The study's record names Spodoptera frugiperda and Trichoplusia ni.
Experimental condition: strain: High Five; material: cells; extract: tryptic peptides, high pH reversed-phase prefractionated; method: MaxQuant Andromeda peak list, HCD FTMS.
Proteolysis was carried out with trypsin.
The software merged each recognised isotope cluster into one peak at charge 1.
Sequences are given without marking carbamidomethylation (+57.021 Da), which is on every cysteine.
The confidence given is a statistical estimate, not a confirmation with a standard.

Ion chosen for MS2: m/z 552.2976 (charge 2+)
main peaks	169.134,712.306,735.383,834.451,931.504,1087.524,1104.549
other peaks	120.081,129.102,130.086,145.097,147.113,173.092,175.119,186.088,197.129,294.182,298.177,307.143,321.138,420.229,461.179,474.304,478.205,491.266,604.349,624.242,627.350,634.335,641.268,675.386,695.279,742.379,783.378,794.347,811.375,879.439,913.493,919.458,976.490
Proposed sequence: TAPVTCSIVR - high
Mods: only the fixed ones
Elemental formula: C46H82N14O15S
Theoretical neutral mass: 1102.5805 Da
Precursor mass error: +0.2 ppm
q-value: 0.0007
Source protein: Aspartyl/asparaginyl beta-hydroxylase isoform X1 (LOC113496816, A0A7E5VUF0)
Protein's organism: Trichoplusia ni
Annotated peaks: 175.119 -> y(1), 474.304 -> y(4), 634.335 -> y(5), 735.383 -> y(6), 834.451 -> y(7), 931.504 -> y(8), 173.092 -> b(2), 913.493 -> y(8)-H2O, 145.097 -> a(2), 169.134 -> PV-CO internal, 197.129 -> PV internal, 298.177 -> PVT internal